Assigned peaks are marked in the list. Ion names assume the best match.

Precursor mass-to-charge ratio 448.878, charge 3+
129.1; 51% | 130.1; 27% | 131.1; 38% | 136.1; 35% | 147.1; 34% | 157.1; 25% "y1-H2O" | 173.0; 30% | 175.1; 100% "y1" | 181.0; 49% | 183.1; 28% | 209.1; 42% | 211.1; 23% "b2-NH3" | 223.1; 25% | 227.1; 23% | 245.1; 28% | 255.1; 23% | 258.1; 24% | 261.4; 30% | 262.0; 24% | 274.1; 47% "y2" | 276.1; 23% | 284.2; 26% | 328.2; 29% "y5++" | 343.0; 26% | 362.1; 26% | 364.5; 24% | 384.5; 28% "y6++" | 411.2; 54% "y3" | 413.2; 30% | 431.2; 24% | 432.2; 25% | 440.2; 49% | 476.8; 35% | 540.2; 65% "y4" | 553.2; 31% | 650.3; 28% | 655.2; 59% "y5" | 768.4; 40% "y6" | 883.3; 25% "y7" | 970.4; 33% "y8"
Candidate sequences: {"LNM[+15.9949]SDLDEHVR": 0.99}
Modifications: oxidation on M3
Molecular formula: C54H89N17O21S
Monoisotopic mass: 1343.6140 Da
Cleavages seen: 8 of 10

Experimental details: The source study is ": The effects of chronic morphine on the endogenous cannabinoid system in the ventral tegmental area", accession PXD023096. The origin of the sample is Rattus norvegicus. Sample details: strain: Sprague Dawley; material: ventral tegmental area tissue; extract: RIPA lysate, SDS-PAGE in-gel trypsin digest. The measurements were made on Orbitrap Fusion Lumos. Expect fragment mass errors of up to 0.5 m/z.